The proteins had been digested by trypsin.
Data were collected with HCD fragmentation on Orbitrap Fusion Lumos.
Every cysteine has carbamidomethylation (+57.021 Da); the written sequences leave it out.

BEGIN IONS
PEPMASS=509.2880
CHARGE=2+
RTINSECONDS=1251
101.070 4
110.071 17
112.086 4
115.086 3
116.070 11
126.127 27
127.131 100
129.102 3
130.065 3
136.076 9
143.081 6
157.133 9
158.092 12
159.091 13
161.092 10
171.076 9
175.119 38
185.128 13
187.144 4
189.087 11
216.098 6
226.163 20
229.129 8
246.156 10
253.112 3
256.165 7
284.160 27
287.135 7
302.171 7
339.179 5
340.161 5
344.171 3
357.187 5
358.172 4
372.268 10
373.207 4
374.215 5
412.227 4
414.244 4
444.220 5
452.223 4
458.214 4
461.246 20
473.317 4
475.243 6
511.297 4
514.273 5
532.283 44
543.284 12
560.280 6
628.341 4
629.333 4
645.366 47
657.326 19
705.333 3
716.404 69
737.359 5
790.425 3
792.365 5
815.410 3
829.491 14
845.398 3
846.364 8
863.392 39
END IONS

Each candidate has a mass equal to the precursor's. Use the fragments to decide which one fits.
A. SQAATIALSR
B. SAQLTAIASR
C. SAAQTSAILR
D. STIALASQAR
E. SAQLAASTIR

D, peptide STIALASQAR.

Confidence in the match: near certain
Peaks accounted for: 175.119 -> y1, 246.156 -> y2, 374.215 -> y3, 461.246 -> y4, 532.283 -> y5, 645.366 -> y6, 716.404 -> y7, 829.491 -> y8, 189.087 -> b2, 302.171 -> b3, 373.207 -> b4, 158.092 -> y1-NH3, 229.129 -> y2-NH3, 357.187 -> y3-NH3, 444.220 -> y4-NH3, 514.273 -> y5-H2O, 628.341 -> y6-NH3, 171.076 -> b2-H2O, 284.160 -> b3-H2O, 161.092 -> a2, 157.133 -> internal IA-CO, 185.128 -> internal IA, 216.098 -> internal SQ, 256.165 -> internal ALA, 287.135 -> internal ASQ, 358.172 -> internal ASQA, 101.070 -> Imm-Q, 112.086 -> Imm-R-NH3